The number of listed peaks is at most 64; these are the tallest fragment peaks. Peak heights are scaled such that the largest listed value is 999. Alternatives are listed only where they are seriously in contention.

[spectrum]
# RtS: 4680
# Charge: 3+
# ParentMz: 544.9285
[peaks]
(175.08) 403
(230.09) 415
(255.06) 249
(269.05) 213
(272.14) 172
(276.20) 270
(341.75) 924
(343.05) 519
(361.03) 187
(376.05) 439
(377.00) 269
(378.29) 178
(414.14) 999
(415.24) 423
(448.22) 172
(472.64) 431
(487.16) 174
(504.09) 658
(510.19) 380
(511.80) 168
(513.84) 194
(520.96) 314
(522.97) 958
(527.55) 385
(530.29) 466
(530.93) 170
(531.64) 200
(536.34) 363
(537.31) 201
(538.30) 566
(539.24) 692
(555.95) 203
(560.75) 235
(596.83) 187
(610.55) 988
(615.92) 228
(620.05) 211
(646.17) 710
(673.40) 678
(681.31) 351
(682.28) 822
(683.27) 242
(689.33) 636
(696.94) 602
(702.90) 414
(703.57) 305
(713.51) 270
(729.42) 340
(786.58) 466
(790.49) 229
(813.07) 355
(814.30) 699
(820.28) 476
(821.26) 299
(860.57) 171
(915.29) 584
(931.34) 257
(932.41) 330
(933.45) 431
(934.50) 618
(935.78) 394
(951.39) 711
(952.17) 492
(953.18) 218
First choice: [TMT6plex]-C[Carbamidomethyl]AVEMMHMAAPR
Assignment confidence: confident, 99%
Other candidates: none
Mods: a TMT 6/10/11-plex tag on the N-terminus and carbamidomethylation on C1
Calculated monoisotopic mass: 1631.7607 Da
Mass error: +1.8 ppm
Bond coverage: 7 of 11
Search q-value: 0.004
Cleavage: one end was not made by the enzyme
Residues whose order the peaks leave open: C1-E4, H7-M8
Matched peaks: 175.08 = y1; 255.06 = y2-NH3; 272.14 = y2; 341.75 = y6++; 343.05 = y3; 414.14 = y4; 472.64 = y8++; 610.55 = b8++; 646.17 = b9++; 681.31 = b10++; 682.28 = y6; 683.27 = y6 isotope; 689.33 = b4; 820.28 = b5; 821.26 = b5 isotope; 951.39 = b6

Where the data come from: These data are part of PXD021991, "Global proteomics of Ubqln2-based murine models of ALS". The study covers Homo sapiens and Mus musculus. Sample details: material: hippocampus; tmt channels: Ubqln2 knockout and wild type littermates mixed; method: TMT10-plex SPS-MS3, Orbitrap Fusion; fraction: 10. Enzymatic digestion was performed using trypsin. The peptide ions were fragmented by CID. Fragment m/z values are accurate only to about 0.5.